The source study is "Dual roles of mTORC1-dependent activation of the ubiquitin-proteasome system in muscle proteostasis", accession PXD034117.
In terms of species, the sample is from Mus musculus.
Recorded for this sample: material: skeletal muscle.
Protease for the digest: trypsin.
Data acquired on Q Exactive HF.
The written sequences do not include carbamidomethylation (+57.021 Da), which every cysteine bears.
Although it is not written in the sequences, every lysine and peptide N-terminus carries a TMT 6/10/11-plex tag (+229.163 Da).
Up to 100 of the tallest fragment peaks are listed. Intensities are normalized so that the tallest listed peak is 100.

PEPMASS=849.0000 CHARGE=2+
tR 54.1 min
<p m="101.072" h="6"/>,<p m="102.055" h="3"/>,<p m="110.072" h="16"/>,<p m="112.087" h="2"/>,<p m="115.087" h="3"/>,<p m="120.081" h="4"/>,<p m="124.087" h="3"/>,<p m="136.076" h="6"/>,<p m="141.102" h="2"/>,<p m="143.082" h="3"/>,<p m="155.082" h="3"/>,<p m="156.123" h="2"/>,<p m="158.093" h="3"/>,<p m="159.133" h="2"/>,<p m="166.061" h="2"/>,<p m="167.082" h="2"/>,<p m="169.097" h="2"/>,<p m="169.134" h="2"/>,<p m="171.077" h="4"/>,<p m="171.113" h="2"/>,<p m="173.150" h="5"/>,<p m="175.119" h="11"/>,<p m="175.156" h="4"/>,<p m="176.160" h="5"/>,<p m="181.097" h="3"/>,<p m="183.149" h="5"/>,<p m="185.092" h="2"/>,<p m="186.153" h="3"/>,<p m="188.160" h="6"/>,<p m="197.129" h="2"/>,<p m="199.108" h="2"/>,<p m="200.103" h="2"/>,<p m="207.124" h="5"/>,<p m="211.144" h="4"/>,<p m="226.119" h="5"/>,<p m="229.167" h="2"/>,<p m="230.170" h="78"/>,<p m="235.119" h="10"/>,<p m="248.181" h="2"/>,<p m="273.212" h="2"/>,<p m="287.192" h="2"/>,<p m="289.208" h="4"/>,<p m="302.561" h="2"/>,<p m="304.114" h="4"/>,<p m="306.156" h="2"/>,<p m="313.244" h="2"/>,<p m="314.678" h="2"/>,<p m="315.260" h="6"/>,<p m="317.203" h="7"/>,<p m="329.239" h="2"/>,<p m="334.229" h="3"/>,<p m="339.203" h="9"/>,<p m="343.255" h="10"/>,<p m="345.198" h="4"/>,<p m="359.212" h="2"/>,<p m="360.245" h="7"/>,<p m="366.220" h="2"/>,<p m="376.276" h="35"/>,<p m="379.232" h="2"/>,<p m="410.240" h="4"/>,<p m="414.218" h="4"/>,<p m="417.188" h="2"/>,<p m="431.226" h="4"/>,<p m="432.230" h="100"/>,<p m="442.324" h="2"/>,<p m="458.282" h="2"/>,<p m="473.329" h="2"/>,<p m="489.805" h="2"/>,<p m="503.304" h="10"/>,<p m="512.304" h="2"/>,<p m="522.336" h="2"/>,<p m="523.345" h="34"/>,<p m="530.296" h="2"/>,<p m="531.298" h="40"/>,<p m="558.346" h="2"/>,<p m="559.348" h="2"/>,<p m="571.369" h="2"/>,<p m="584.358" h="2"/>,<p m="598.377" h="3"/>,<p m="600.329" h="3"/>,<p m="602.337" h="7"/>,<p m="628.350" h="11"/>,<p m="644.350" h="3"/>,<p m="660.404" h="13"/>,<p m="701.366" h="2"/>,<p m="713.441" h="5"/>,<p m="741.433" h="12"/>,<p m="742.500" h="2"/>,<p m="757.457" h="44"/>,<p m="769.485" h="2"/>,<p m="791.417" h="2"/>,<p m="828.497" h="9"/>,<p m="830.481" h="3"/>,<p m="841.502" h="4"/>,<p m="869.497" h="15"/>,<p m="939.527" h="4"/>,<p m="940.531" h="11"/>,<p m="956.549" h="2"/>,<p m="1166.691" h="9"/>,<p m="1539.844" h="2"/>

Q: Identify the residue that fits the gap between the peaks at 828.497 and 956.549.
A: It works out to 128.052, which fits glutamine (Q) (residue mass 128.059).

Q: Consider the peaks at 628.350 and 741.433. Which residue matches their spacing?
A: The two peaks differ by 113.083; this matches leucine or isoleucine (L/I), residue mass 113.084.

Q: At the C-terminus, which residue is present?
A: Lysine, symbol K.

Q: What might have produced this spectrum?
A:
1. SDVPIQAPHFK | 0.99

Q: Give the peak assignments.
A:
101.072: imm Q
110.072: imm H
120.081: imm F
141.102: int(AP-CO)
169.097: int(AP)
169.134: int(VP-CO)
183.149: int(PI-CO)
197.129: int(VP)
200.103: int(QA)
207.124: int(PH-CO)
211.144: int(PI)
230.170: whole tag
235.119: int(PH)
289.208: a1
306.156: int(APH)
317.203: b1
339.203: int(PIQ)
376.276: y1
410.240: int(PIQA)
414.218: b2-H2O
432.230: b2
503.304: a3
523.345: y2
531.298: b3
628.350: b4
644.350: int(PIQAPH)
660.404: y3
713.441: a5
741.433: b5
757.457: y4
828.497: y5
841.502: a6
869.497: b6
939.527: y6-NH3
940.531: b7
956.549: y6
1166.691: y8

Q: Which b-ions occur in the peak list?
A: b1, b2, b3, b4, b5, b6 and b7.

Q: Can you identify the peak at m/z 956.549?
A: The ion y6 accounts for m/z 956.549: the last 6 residues (QAPHFK), charge 1+.